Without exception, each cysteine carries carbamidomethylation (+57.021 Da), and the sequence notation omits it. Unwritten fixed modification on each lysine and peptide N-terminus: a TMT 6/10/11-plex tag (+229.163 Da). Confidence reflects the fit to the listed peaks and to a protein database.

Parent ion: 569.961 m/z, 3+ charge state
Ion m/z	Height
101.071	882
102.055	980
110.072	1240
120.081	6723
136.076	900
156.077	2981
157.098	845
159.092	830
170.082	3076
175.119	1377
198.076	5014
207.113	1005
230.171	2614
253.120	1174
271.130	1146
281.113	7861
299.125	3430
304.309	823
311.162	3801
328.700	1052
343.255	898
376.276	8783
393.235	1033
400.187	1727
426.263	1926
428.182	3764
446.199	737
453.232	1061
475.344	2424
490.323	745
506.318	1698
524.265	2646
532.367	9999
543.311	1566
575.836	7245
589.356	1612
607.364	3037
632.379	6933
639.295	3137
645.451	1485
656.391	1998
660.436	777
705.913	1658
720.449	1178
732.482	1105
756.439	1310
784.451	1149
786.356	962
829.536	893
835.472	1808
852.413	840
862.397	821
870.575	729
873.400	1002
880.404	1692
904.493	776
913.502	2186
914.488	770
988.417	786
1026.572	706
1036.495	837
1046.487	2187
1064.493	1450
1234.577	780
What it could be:
- YLTLDSFDAMFR, 99%
Mods: only the fixed ones | Elemental formula: C76[13C]4H119N16[15N]O22S | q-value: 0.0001 | Measured neutral mass: 1706.861 Da | Order taken from the database: M10-F11
Fragment matches:
120.081,Imm-F
136.076,Imm-Y
175.119,y1
230.171,tag ion
393.235,b1
453.232,y3
506.318,b2
524.265,y4
589.356,b3-18
607.364,b3
639.295,y5
720.449,b4
786.356,y6
835.472,b5
873.400,y7
904.493,b6-18
988.417,y8

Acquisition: The specimen is from Rattus norvegicus. Sample details: material: adenohypophysis; multiplexed conditions: negative control and GnRH (gonadorelin) treated. The protein sample was treated with trypsin for digestion. How were the spectra acquired? On Q Exactive HF, using HCD.